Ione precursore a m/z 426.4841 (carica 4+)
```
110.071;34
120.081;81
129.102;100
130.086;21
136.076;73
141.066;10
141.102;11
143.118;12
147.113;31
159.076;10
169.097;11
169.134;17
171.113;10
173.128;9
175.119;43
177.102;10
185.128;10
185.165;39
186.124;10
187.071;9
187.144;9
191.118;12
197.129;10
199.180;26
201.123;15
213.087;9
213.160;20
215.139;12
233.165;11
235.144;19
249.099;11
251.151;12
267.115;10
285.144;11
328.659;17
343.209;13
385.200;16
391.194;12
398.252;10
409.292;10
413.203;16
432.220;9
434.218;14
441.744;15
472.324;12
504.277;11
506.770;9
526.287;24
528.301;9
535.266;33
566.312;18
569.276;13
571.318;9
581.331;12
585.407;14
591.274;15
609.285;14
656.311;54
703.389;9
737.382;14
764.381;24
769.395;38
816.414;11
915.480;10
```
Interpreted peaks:
y1	175.12
y3	432.22
y4	569.28
y4++	285.14
y5	656.31
y5++	328.66
y6	769.40
y6++	385.20
y7++	441.74
b5	609.29
b5-H2O	591.27
immonium H	110.07
immonium Y	136.08
Possible identities: {"KYDTTIVIISHQER": 0.99}
Modifications: none | Formula: C75H123N21O24 | Calculated mass: 1701.9050 Da | Mass error: +1.4 ppm | Explained intensity: 29% | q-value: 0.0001 | Species: Dehalobacter restrictus | Stretches of unproven order: K1-T5, I6-V7, Q12-E13

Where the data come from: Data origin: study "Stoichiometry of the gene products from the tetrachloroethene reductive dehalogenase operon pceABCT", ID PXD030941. Sample species: Dehalobacter restrictus. The peptides result from digestion with trypsin. Note that the data were acquired on Orbitrap Exploris 480 with HCD fragmentation.